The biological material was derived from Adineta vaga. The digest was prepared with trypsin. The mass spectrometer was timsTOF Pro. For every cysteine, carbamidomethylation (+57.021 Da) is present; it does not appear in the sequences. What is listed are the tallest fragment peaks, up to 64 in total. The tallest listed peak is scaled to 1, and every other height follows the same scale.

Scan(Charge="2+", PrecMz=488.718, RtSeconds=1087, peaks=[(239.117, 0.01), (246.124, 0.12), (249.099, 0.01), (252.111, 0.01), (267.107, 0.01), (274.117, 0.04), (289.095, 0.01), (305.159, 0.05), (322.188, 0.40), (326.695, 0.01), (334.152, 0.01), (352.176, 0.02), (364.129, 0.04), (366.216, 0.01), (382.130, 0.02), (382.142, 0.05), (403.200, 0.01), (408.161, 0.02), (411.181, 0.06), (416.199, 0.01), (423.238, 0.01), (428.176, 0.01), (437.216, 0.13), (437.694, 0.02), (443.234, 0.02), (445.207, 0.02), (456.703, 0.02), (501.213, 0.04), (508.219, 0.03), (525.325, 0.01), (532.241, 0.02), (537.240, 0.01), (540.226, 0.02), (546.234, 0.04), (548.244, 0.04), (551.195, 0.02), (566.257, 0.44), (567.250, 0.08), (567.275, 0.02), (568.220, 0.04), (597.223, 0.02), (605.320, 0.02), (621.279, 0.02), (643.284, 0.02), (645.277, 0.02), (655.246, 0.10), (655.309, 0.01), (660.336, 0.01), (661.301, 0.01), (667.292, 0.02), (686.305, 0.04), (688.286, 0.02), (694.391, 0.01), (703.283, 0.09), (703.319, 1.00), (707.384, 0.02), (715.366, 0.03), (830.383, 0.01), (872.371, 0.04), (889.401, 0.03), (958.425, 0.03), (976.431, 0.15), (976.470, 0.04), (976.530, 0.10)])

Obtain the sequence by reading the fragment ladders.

The precursor ion at m/z 488.718 carries charge 2+, so its neutral mass is 975.421 Da.

y-ion series, C-terminus onward, starting at 19.018 (water plus a proton):
y2 322.188: +303.170 = possibly F + R
y3 437.216: +115.028 = D
y4 566.257: +129.041 = E
y5 703.319: +137.062 = H
y6 889.401: +186.082 = W
MH+ minus the last y ion: 87.03 = S

The b ladder begins at 1.007 (a proton) and is read from the N-terminus:
b2 274.117: +273.110 = possibly C(+57.02) + L/I, or S + W
b3 411.181: +137.064 = H
b4 540.226: +129.045 = E
b5 655.246: +115.020 = D
Gap between the last b ion and the whole peptide (MH+, less water): 303.17 = possibly F + R

Partial sequence: SWHED[303.170 Da].

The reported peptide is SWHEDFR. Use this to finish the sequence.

303.170: FR, 303.170 by calculation
Total: 975.420 Da calculated, 975.421 Da from the precursor.

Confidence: 0.99
Interpreted peaks:
m/z 322.188: y2
m/z 437.216: y3
m/z 566.257: y4
m/z 703.319: y5
m/z 889.401: y6
m/z 445.207: y6++
m/z 274.117: b2
m/z 411.181: b3
m/z 540.226: b4
m/z 655.246: b5
m/z 305.159: y2-NH3
m/z 548.244: y4-H2O
m/z 872.371: y6-NH3
m/z 246.124: a2
m/z 976.431: p
m/z 568.220: int. WHED